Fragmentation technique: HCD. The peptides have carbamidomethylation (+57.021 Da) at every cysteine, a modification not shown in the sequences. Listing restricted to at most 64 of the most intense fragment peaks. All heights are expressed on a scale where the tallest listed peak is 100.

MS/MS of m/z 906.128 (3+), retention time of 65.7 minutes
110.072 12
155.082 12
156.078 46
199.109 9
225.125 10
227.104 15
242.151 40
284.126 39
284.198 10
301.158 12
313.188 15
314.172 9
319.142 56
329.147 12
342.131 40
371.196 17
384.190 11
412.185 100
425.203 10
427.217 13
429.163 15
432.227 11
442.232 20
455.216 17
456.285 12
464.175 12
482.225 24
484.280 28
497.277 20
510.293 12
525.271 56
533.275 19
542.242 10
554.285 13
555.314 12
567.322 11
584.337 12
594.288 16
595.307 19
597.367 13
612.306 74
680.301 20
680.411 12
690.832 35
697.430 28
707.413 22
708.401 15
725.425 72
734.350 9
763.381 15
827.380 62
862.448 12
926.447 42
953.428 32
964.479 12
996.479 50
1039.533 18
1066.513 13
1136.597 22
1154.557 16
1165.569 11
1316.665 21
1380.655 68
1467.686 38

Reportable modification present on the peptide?
Yes. Modification list: oxidation on M20.

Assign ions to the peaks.
m/z 156.078: y1
m/z 319.142: y2
m/z 432.227: y3
m/z 533.275: y4
m/z 827.380: y6
m/z 926.447: y7
m/z 1039.533: y8
m/z 1154.557: y9
m/z 1380.655: y11
m/z 690.832: y11++
m/z 1467.686: y12
m/z 734.350: y12++
m/z 996.479: y17++
m/z 242.151: b2
m/z 313.188: b3
m/z 442.232: b4
m/z 555.314: b5
m/z 725.425: b7
m/z 1136.597: b11
m/z 763.381: y6-CH4SO
m/z 862.448: y7-CH4SO
m/z 1316.665: y11-CH4SO
m/z 964.479: y17-CH4SO++
m/z 225.125: b2-NH3
m/z 425.203: b4-NH3
m/z 595.307: b6-NH3
m/z 707.413: b7-H2O
m/z 708.401: b7-NH3
m/z 697.430: a7
m/z 155.082: int(PG)
m/z 199.109: int(PE-CO)
m/z 227.104: int(PE)
m/z 284.126: int(PGE)
m/z 284.198: int(LGI)
m/z 314.172: int(AEL)
m/z 329.147: int(QAE)
m/z 342.131: int(PED)
m/z 371.196: int(EQI)
m/z 412.185: int(PGEQ)
m/z 429.163: int(SPED)
m/z 455.216: int(PEDI)
m/z 525.271: int(PGEQI)
m/z 554.285: int(PEDIV)
m/z 612.306: int(PGEQIS)
m/z 110.072: immonium H

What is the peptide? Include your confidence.
LQAELGIPGEQISPEDIVFM[Oxidation]TIYH
Certainty: 99%
Other possibilities: nothing close

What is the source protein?
Isopentenyl-diphosphate delta-isomerase 2 (IDI2, Q9BXS1), residues 112 to 135.